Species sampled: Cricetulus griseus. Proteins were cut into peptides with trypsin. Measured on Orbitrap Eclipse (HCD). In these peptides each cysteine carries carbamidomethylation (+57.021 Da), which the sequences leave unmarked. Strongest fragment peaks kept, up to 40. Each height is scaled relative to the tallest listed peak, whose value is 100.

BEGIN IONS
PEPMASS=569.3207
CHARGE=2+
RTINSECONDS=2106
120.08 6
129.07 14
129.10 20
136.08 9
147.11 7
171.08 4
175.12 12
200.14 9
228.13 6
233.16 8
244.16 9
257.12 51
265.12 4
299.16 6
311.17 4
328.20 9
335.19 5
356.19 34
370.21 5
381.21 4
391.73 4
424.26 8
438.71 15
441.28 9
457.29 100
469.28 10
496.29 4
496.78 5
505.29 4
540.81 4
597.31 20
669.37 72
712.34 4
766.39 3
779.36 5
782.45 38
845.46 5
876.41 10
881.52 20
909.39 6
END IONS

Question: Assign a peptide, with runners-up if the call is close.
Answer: GAQVLPDPGKR
Certainty: 0.99

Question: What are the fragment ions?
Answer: 175.12: y1, 457.29: y4, 669.37: y6, 335.19: y6++, 782.45: y7, 391.73: y7++, 881.52: y8, 505.29: y9++, 540.81: y10++, 129.07: b2, 257.12: b3, 356.19: b4, 469.28: b5, 496.29: y9-H2O++, 496.78: y9-NH3++, 328.20: a4, 441.28: a5, 200.14: int(QV-CO), 228.13: int(QV)

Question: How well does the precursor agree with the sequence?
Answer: With a calculated m/z of 569.3224, the error comes to -2.9 ppm.

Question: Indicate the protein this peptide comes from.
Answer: MKI67 FHA domain-interacting nucleolar phosphoprotein (Nifk, G3H134), residues 213 to 223.

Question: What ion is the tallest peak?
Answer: Assignment for m/z 457.29: y4, i.e. the last 4 residues (PGKR), charge 1+.

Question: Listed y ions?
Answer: y1, y4, y6, y7, y8, y9 and y10.